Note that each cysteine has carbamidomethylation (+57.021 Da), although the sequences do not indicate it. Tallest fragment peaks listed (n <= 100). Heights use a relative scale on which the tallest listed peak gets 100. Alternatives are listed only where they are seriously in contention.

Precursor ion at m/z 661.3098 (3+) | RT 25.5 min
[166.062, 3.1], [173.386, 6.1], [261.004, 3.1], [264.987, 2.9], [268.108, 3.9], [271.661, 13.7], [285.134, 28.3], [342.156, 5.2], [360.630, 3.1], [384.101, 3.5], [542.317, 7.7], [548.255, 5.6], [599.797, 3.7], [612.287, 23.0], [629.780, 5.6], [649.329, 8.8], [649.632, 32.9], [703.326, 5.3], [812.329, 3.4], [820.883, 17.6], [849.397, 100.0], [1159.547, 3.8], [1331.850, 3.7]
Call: FHGPMDVAMGAPGGDPNRR, probability 0.90
Mods: none; Formula: C83H128N28O25S2; Backbone bonds with an ion: 6 of 18; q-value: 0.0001; Organism: Ferrimicrobium acidiphilum; Observed mass: 1980.908 Da
What each peak is: 271.661 -> y4^2+; 285.134 -> b2; 342.156 -> b3; 542.317 -> y4; 599.797 -> y12^2+; 612.287 -> y18^3+; 649.329 -> y13^2+; 820.883 -> y16^2+; 849.397 -> y17^2+

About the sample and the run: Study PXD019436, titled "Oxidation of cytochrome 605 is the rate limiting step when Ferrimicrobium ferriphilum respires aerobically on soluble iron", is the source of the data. The sample analysed here came from Ferrimicrobium acidiphilum DSM 19497. Recorded for this sample: run type: fraction series; strain: DSM 19497; material: cells; fraction: basic reverse phase fraction 10. For digestion, trypsin was used. Fragmentation: HCD; instrument: Orbitrap Fusion.